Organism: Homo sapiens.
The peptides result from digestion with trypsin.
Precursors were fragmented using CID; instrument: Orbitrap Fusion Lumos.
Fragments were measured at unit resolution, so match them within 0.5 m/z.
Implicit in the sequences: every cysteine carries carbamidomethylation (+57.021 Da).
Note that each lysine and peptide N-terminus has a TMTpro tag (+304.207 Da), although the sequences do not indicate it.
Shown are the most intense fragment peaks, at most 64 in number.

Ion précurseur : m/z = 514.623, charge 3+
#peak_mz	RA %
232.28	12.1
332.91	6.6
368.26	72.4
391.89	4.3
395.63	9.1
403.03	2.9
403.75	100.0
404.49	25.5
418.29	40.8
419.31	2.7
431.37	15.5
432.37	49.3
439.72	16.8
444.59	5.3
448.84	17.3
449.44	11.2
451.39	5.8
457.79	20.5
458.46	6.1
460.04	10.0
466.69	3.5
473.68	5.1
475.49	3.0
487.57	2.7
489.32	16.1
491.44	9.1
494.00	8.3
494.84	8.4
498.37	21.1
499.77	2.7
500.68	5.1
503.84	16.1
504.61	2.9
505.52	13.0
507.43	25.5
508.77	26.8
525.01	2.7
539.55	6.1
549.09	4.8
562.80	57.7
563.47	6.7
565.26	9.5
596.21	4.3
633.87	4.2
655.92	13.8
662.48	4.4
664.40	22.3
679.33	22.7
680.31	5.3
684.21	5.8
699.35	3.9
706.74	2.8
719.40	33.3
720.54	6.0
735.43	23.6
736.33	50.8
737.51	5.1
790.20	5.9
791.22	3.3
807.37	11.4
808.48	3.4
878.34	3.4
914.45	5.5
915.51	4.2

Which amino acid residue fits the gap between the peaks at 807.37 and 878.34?
It works out to 70.97, which fits alanine (A) (residue mass 71.04).

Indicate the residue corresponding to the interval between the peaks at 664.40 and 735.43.
Gap 71.03: alanine (A), residue mass 71.04.

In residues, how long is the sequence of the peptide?
A total of 11 residues.

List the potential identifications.
IVFAAGNFWGR 99%

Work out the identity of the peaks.
b5++ at 403.75, b4++ or y6++ at 368.26, y10++ or b8++ at 562.80, y6 at 736.33, b6++ at 432.37, b1 or y3 at 418.29, precursor-H2O+++ at 508.77, b4 at 735.43, y5 at 679.33, b3 at 664.40, y8++ at 439.72, a2 or b7++ at 489.32, b9++ at 655.92, y2 at 232.28, y7 at 807.37, y4 at 565.26, y5 isotope at 680.31, y6 isotope at 737.51, y8 at 878.34, y7 isotope at 808.48

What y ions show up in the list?
y2, y4, y5, y6, y7 and y8.

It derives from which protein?
Ornithine aminotransferase, mitochondrial (OAT, P04181), residues 170 to 180.

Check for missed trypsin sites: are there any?
Count: 0.

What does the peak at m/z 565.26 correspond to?
What appears at m/z 565.26 is y4, namely the last 4 residues (FWGR), charge 1+.